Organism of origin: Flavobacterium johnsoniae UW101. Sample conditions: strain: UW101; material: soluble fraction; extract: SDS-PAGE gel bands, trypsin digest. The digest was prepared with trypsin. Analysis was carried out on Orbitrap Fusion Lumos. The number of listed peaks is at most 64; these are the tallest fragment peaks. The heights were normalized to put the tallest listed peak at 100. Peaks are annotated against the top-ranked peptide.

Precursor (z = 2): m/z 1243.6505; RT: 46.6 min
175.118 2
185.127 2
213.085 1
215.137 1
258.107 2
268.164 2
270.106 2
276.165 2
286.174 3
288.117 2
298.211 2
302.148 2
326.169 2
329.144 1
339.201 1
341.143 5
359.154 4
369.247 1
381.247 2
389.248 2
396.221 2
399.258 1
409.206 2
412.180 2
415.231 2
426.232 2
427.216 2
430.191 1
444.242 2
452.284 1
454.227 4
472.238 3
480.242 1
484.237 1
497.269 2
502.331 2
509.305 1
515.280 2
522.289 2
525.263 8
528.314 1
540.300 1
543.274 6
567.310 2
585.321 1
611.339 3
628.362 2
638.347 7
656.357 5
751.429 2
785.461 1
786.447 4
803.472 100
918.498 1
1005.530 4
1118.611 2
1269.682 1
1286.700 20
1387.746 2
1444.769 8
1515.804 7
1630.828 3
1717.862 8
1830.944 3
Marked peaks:
175.12: y1 +R
276.17: y2 +T
389.25: y3 +L
502.33: y4 +L
803.47: y7 +PGF
918.50: y8 +D
1005.53: y9 +S
1118.61: y10 +I
1286.70: y12 +PA
1387.75: y13 +T
1444.77: y14 +G
1515.80: y15 +A
1630.83: y16 +D
1717.86: y17 +S
1830.94: y18 +I
258.11: b3 +AGE
359.15: b4 +T
472.24: b5 +I
543.27: b6 +A
656.36: b7 +L
785.46: y7-H2O
786.45: y7-NH3
1269.68: y12-NH3
341.14: b4-H2O
454.23: b5-H2O
525.26: b6-H2O
638.35: b7-H2O
751.43: b8-H2O
444.24: a5
515.28: a6
628.36: a7
185.13: int. IA
213.09: int. DP
215.14: int. TI
268.16: int. TIA-H2O
270.11: int. DPG
286.17: int. TIA
288.12: int. GET
298.21: int. IAL
302.15: int. PGF
399.26: int. TIAL
415.23: int. PGFL
484.24: int. PAISD
528.31: int. PGFLL
Plausible peptides:
* AGETIALISDAGTPAISDPGFLLTR [99%]
Mods: none | Error: -8.0 ppm | Explained intensity: 88% | Cleavages seen: 19 of 24 | Measured neutral mass: 2485.286 Da